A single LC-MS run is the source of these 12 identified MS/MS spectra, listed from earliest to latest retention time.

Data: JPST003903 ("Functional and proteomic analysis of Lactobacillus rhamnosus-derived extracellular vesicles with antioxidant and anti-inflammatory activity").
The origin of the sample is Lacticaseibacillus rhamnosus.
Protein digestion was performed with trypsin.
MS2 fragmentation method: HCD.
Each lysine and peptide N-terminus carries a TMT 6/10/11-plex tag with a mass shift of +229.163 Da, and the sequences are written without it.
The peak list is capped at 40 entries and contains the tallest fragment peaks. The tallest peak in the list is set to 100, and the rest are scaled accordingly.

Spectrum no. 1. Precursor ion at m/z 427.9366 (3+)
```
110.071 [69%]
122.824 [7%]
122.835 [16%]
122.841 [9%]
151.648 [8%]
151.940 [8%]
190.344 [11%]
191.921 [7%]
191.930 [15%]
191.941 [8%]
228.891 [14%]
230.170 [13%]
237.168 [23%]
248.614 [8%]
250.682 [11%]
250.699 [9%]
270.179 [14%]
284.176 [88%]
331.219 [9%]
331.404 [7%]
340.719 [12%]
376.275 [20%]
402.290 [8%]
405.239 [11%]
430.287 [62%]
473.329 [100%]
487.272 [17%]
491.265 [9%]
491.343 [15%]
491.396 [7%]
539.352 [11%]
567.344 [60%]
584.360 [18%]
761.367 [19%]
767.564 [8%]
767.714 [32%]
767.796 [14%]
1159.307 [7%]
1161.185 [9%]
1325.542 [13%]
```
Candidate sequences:
  TVHLEPK: 0.99
Backbone bonds with an ion: 6 of 6
Assigned peaks: 376.275 y1, 473.329 y2, 237.168 y2++, 331.219 b1, 430.287 b2, 567.344 b3, 284.176 b3++, 340.719 b4++, 405.239 b5++, 584.360 y3-H2O, 402.290 a2, 539.352 a3, 110.071 imm H, 230.170 tag ion

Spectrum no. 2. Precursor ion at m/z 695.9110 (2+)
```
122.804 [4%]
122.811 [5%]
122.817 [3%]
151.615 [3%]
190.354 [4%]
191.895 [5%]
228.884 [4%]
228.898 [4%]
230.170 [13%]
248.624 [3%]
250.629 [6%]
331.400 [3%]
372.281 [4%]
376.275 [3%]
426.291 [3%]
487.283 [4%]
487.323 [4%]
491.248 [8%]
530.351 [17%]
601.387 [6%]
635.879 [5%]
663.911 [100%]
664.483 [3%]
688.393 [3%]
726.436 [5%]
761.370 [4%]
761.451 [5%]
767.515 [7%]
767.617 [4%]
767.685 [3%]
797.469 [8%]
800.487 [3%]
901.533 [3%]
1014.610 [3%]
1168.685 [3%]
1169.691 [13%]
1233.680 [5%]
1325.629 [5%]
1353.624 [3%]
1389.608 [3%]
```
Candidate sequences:
  M(ox)ITAQAPGK: 0.90
Backbone bonds with an ion: 6 of 8
Assigned peaks: 376.275 y1, 530.351 y3, 601.387 y4, 800.487 y6, 901.533 y7, 1014.610 y8, 426.291 b2-CH4SO, 726.436 b5-CH4SO, 797.469 b6-CH4SO, 663.911 p-CH4SO++, 230.170 tag ion

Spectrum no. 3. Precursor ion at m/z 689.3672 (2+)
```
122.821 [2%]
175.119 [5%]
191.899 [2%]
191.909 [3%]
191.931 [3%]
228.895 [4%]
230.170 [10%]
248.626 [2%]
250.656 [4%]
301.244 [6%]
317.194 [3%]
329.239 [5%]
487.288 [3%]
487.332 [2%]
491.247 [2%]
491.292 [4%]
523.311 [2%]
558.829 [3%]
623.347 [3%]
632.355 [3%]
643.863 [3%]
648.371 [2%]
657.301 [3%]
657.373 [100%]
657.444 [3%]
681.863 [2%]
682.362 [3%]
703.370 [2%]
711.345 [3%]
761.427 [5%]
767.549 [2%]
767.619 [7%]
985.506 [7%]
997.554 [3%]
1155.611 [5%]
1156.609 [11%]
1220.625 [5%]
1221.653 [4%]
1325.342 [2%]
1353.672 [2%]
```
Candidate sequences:
  VGAAM(ox)SVAEAAR: 0.90
Backbone bonds with an ion: 4 of 11
Assigned peaks: 175.119 y1, 317.194 y3, 703.370 y7, 329.239 b1, 985.506 y11-CH4SO, 997.554 b9-CH4SO, 301.244 a1, 657.373 p-CH4SO++, 230.170 tag ion

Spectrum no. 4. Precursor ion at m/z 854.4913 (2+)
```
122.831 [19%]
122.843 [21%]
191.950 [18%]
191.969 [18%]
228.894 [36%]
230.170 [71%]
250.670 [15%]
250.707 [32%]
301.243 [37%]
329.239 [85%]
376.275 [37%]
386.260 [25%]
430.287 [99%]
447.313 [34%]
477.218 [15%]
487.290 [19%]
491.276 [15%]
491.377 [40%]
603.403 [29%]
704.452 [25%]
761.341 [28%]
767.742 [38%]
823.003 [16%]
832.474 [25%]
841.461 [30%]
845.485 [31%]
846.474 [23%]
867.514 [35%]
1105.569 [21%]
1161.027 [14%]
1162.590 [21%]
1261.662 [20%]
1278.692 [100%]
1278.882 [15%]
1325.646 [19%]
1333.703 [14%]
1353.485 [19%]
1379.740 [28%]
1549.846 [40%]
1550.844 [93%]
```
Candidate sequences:
  VTPNAEYTGVAK: 0.99
Backbone bonds with an ion: 8 of 11
Assigned peaks: 376.275 y1, 447.313 y2, 603.403 y4, 704.452 y5, 867.514 y6, 1278.692 y10, 1379.740 y11, 329.239 b1, 430.287 b2, 841.461 b6, 1105.569 b8, 1162.590 b9, 1261.662 b10, 301.243 a1, 845.485 p-H2O++, 230.170 tag ion

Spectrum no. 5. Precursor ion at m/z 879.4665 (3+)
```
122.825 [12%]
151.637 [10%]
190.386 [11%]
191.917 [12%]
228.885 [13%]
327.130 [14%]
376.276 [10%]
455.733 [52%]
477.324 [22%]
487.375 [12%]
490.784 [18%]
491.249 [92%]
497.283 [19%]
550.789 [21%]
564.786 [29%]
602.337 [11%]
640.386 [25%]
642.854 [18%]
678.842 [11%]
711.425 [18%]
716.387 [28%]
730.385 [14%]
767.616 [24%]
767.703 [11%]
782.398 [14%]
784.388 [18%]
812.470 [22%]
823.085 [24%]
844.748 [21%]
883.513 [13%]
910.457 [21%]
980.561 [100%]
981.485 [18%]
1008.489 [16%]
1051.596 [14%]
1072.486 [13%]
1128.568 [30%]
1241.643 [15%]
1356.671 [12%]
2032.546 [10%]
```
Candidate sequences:
  HQESAQAFIDQTAPATAYTK: 0.99
Backbone bonds with an ion: 14 of 19
Assigned peaks: 376.276 y1, 477.324 y2, 640.386 y3, 711.425 y4, 812.470 y5, 883.513 y6, 980.561 y7, 490.784 y7++, 1051.596 y8, 782.398 b5, 910.457 b6, 455.733 b6++, 981.485 b7, 491.249 b7++, 1128.568 b8, 564.786 b8++, 1241.643 b9, 1356.671 b10, 678.842 b10++, 784.388 b12-H2O++

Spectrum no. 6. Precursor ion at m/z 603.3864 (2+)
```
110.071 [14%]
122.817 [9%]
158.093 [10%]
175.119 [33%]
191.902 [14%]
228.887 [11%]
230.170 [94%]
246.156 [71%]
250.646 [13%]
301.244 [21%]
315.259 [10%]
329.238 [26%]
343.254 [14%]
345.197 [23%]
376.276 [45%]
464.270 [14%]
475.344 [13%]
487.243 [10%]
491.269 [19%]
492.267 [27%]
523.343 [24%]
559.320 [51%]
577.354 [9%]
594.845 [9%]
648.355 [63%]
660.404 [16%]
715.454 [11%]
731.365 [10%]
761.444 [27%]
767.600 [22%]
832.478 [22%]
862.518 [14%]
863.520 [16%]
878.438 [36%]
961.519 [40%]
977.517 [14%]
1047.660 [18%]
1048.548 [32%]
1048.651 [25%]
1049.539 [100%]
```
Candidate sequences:
  LMGTVVK: 0.90
Backbone bonds with an ion: 3 of 6
Assigned peaks: 376.276 y1, 475.344 y2, 863.520 y6, 343.254 b1, 715.454 y5-NH3, 315.259 a1, 230.170 tag ion
Apparently also in the isolation window: VFGDIAEAR [z=2] - 175.119 y1, 246.156 y2, 559.320 y5, 648.355 b4, 731.365 y7, 761.444 b5, 832.478 b6, 878.438 y8, 961.519 b7

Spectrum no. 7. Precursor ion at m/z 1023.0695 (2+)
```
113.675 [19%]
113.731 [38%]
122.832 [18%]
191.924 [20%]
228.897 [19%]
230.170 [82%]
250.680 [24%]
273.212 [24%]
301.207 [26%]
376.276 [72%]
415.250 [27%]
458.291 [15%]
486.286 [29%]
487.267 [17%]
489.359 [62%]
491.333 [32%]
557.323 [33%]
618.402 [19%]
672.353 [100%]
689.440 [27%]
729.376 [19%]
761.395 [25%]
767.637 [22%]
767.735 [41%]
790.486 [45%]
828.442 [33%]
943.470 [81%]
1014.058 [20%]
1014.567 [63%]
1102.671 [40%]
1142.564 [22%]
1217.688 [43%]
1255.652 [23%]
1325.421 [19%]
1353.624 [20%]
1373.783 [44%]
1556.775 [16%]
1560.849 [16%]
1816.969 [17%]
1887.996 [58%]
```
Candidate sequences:
  ANAADGVDAQITAELK: 0.99
Backbone bonds with an ion: 14 of 15
Assigned peaks: 376.276 y1, 489.359 y2, 618.402 y3, 689.440 y4, 790.486 y5, 1102.671 y8, 1217.688 y9, 1373.783 y11, 301.207 b1, 415.250 b2, 486.286 b3, 557.323 b4, 672.353 b5, 729.376 b6, 828.442 b7, 943.470 b8, 1142.564 b10, 1255.652 b11, 1556.775 b14, 273.212 a1, 458.291 a3, 1014.058 p-H2O++, 230.170 tag ion

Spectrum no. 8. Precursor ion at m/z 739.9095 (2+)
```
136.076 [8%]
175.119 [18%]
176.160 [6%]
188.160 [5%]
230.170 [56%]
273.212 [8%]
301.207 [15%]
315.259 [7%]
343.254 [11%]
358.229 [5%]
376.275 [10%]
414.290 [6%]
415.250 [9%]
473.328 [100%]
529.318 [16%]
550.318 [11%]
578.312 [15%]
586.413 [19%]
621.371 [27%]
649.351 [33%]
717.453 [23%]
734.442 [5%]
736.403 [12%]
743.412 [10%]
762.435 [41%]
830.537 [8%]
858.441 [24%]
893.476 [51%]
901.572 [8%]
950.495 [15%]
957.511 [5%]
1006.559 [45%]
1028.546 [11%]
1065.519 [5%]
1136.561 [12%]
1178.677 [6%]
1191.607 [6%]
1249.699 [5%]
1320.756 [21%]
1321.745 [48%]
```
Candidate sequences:
  LADVDDVAYIR: 0.99
Backbone bonds with an ion: 9 of 10
Assigned peaks: 175.119 y1, 621.371 y5, 736.403 y6, 950.495 y8, 1065.519 y9, 1136.561 y10, 343.254 b1, 414.290 b2, 529.318 b3, 743.412 b5, 858.441 b6, 957.511 b7, 1028.546 b8, 1191.607 b9, 315.259 a1, 136.076 imm Y, 230.170 tag ion

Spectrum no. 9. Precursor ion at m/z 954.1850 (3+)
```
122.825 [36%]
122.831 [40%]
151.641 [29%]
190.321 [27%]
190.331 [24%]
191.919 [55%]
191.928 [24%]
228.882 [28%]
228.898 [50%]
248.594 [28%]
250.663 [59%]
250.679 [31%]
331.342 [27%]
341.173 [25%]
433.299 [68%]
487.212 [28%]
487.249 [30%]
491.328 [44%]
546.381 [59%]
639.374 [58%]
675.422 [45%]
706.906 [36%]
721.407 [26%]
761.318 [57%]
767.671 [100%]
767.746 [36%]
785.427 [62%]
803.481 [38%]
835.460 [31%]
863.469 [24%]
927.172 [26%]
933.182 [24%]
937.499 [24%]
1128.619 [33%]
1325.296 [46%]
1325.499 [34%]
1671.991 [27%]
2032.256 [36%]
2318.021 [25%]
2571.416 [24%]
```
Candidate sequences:
  ERPLPEVLNYEVGM(ox)NAQELGK: 0.90
Backbone bonds with an ion: 7 of 20
Assigned peaks: 433.299 y2, 546.381 y3, 675.422 y4, 803.481 y5, 639.374 b9++, 785.427 b11++, 863.469 b13++, 1128.619 y9-CH4SO

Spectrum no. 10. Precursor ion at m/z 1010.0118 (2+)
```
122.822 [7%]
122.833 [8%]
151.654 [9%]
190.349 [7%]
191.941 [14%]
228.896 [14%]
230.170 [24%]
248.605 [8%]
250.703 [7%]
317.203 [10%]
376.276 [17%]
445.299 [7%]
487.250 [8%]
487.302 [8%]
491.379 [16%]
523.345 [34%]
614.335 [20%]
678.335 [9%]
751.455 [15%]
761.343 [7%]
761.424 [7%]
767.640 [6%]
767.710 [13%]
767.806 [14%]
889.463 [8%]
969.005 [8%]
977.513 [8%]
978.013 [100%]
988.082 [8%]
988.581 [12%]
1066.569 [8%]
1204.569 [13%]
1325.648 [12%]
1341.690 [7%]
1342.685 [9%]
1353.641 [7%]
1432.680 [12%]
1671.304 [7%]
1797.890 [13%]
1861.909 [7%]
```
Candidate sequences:
  SM(ox)VDFQAEDLDFK: 0.99
Backbone bonds with an ion: 6 of 12
Assigned peaks: 376.276 y1, 523.345 y2, 751.455 y4, 1066.569 y7, 1341.690 y9, 317.203 b1, 678.335 b4, 977.513 y6-H2O, 614.335 b4-CH4SO, 889.463 b6-CH4SO, 1204.569 b9-CH4SO, 1432.680 b11-CH4SO, 978.013 p-CH4SO++, 230.170 tag ion, 1342.685 y9 iso1

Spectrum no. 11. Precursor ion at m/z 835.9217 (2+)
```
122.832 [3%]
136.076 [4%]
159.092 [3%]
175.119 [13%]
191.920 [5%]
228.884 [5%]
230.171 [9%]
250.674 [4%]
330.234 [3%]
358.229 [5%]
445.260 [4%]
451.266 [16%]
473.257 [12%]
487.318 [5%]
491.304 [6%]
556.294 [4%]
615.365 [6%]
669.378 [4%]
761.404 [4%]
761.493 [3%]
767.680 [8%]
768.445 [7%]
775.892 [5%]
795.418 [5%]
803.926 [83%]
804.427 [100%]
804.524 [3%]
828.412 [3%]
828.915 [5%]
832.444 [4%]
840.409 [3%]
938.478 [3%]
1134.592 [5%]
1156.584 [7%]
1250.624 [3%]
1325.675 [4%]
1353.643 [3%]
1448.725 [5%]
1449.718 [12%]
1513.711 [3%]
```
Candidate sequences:
  QDM(ox)IVWSDYLR: 0.99
Backbone bonds with an ion: 6 of 10
Assigned peaks: 175.119 y1, 451.266 y3, 938.478 y7, 358.229 b1, 473.257 b2, 832.444 b5, 1134.592 y9-CH4SO, 556.294 b3-CH4SO, 669.378 b4-CH4SO, 768.445 b5-CH4SO, 1156.584 b8-CH4SO, 330.234 a1, 445.260 a2, 803.926 p-CH4SO++, 136.076 imm Y, 159.092 imm W, 230.171 tag ion, 804.427 p-CH4SO++ iso1

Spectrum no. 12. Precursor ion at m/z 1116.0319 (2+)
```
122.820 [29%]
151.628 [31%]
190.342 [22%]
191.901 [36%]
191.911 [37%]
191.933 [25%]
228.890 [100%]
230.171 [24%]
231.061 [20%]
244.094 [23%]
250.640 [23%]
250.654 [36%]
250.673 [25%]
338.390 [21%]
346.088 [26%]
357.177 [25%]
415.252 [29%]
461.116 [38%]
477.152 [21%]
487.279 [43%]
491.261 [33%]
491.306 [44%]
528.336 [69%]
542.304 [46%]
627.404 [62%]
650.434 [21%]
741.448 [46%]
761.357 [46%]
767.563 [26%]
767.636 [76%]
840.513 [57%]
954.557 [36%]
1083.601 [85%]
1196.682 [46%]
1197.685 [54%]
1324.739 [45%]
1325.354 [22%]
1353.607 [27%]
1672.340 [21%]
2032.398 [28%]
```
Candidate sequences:
  NAIVNVNEIQVEADDDDE: 0.99
Backbone bonds with an ion: 9 of 17
Assigned peaks: 415.252 b2, 528.336 b3, 627.404 b4, 741.448 b5, 840.513 b6, 954.557 b7, 1083.601 b8, 1196.682 b9, 1324.739 b10, 346.088 int DDD, 357.177 int NEI, 461.116 int DDDD, 230.171 tag ion, 1197.685 b9 iso1